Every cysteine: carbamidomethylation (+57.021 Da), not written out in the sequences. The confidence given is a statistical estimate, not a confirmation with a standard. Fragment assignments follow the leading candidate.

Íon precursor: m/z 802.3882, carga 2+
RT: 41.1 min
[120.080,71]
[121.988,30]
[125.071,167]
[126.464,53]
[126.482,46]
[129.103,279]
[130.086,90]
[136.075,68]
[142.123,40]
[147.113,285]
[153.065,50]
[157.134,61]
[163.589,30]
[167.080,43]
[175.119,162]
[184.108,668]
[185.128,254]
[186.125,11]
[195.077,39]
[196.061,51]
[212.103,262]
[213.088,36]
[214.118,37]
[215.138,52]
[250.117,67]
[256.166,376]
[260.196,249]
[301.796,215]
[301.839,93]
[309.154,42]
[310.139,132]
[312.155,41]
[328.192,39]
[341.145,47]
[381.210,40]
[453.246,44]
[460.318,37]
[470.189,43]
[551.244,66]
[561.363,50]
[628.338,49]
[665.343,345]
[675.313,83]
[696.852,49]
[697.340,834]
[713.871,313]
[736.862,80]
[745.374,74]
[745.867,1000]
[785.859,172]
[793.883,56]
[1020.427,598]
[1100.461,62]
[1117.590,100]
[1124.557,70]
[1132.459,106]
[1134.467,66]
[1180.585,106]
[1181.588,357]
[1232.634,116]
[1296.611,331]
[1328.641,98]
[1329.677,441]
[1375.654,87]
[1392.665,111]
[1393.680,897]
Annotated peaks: 147.113: y1, 260.196: y2, 460.318: y4, 561.363: y5, 1124.557: y10, 1181.588: y11, 1392.665: y13, 745.374: y14++, 212.103: b2, 309.154: b3, 129.103: y1-H2O, 130.086: y1-NH3, 1375.654: y13-NH3, 736.862: y14-NH3++, 195.077: b2-NH3, 184.108: a2, 793.883: precursor-NH3++
Ranked matches: {"NPPNGAEM[+15.9949]Q[+0.9840]STSILK": "70%", "NPPN[+0.9840]GAEM[+15.9949]QSTSILK": "25%"}
From protein: Flavin-nucleotide-binding protein (SMACR_03861, A0A8S8ZK57) | Observed mass: 1602.762 Da

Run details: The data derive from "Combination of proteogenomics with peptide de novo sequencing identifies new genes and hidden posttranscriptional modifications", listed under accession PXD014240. Sample organism: Sordaria macrospora. Recorded for this sample: strain: R19027 (wild type); genotype: wild type; genome: PRJNA391581; material: mycelium; time: 7 days; medium: BMM liquid medium; method: trypsin digestion, pH 8. The digesting enzyme was trypsin.